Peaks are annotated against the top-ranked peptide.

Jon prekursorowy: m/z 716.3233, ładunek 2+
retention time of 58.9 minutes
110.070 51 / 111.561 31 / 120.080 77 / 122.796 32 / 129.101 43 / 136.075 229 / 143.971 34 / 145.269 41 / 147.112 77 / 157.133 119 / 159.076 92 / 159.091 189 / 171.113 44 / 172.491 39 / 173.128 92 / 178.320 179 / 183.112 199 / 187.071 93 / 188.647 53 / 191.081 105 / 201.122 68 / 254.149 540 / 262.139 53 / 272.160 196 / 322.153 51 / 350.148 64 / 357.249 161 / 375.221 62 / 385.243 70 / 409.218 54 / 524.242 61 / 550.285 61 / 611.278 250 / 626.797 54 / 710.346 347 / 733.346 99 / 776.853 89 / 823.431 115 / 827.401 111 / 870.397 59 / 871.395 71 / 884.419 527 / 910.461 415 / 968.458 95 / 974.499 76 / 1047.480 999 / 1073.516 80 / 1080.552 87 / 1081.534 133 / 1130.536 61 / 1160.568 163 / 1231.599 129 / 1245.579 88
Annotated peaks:
y3 +SFR: 409.22
y4 +D: 524.24
y5 +S: 611.28
y6 +V: 710.35
y7 +I: 823.43
y8 +S: 910.46
y9 +Y: 1073.52
y10 +G: 1130.54
y11 +D: 1245.58
b2 +GE: 187.07
a2: 159.08
imm. F: 120.08
imm. Y: 136.08
Potential peptides:
1. GEDGYSIVSDSFR - near certain
Modifications: none
Chemical formula: C61H90N16O24
Monoisotopic mass: 1430.6314 Da
Share of listed intensity explained: 27%
Bonds covered: 9 of 12

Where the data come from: Species listed for the study: Yarrowia lipolytica and Rhodotorula toruloides. Sample conditions: strain: IFO0880; material: cells; method: label-free data-dependent acquisition, Orbitrap Fusion Lumos. The peptides result from digestion with trypsin. The peptide ions were fragmented by HCD.